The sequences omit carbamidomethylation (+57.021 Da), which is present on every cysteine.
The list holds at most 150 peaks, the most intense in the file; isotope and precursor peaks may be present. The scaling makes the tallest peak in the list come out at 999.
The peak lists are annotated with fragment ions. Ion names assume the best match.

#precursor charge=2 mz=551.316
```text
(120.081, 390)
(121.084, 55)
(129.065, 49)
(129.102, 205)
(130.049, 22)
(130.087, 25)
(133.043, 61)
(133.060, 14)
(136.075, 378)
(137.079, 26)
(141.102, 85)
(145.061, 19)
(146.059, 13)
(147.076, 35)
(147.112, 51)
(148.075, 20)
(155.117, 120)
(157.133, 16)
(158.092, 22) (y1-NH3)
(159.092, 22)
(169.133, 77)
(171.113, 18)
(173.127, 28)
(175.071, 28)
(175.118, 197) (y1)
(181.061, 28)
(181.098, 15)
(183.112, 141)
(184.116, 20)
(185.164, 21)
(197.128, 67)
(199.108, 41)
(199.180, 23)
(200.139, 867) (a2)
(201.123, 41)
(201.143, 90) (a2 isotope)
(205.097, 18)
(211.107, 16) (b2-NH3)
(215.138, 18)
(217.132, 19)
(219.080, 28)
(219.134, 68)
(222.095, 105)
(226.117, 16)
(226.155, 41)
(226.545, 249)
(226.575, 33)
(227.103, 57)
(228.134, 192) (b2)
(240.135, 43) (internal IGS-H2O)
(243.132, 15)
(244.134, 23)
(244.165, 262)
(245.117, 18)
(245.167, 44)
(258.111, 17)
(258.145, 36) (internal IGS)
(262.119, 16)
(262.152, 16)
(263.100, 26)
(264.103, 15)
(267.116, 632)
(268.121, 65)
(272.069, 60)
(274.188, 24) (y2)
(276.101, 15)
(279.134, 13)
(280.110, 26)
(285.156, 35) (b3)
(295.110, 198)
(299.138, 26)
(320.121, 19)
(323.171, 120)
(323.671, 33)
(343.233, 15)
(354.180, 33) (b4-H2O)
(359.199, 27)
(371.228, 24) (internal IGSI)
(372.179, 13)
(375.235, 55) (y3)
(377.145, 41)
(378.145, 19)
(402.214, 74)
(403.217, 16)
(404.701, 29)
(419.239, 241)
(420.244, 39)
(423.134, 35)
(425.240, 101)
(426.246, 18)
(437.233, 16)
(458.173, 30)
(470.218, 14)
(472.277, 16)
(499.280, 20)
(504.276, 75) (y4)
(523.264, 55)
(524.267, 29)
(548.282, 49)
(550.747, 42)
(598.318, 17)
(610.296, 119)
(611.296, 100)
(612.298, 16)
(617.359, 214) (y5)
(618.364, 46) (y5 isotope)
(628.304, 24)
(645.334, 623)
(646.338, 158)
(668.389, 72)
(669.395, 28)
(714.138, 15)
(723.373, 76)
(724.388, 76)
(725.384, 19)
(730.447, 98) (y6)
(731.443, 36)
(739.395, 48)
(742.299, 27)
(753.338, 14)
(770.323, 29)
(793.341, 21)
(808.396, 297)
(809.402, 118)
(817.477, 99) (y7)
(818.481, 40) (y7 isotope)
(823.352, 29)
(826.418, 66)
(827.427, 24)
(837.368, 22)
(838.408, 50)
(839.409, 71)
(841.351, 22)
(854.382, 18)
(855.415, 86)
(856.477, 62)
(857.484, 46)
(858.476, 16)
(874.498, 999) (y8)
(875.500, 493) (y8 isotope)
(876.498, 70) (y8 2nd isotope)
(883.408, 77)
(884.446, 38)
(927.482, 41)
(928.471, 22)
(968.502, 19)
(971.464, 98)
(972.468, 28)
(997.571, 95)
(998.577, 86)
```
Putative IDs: {"NIGSIIETVR": "confident"}
Mods: none | Share of listed intensity explained: 31% | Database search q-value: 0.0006 | Protein: Methyl-accepting chemotaxis protein (CBS1_04290, A0ABX5QRQ1) | Location: 386-395 | Organism: Fervidobacterium changbaicum
Likely co-fragmented peptide: MYYPEPFR [z=2] - 295.110 b2 | 419.239 y3 | 458.173 b3 | 548.282 y4 | 645.334 y5 | 808.396 y6 | 971.464 y7

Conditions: Source species: Fervidobacterium changbaicum. Experimental condition: strain: CBS-1; genome: CP026721. Protease: trypsin. What were the spectra measured on? Orbitrap Exploris 480.